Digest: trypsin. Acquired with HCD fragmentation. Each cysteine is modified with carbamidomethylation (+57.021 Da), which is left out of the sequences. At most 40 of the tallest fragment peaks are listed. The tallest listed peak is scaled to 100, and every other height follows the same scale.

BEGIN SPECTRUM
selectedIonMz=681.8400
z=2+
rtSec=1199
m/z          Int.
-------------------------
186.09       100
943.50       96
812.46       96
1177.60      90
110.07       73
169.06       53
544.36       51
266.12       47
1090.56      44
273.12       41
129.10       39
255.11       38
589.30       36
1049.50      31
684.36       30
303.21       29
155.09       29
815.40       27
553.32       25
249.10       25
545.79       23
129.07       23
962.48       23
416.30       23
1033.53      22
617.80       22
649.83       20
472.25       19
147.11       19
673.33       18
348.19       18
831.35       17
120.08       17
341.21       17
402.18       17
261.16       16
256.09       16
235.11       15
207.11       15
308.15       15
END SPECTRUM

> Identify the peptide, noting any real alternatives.
GQSFMMHQIRK
Reliability: 99%
Other candidates: nothing close

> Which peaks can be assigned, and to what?
- 147.11: y1
- 303.21: y2
- 416.30: y3
- 544.36: y4
- 341.21: y5(2+)
- 812.46: y6
- 943.50: y7
- 472.25: y7(2+)
- 1090.56: y8
- 545.79: y8(2+)
- 1177.60: y9
- 589.30: y9(2+)
- 186.09: b2
- 273.12: b3
- 129.10: y1-H2O
- 169.06: b2-NH3
- 255.11: b3-H2O
- 256.09: b3-NH3
- 402.18: b4-H2O
- 673.33: precursor-NH3(2+)
- 207.11: internal-SF-CO
- 235.11: internal-SF
- 266.12: internal-HQ
- 110.07: imm H
- 120.08: imm F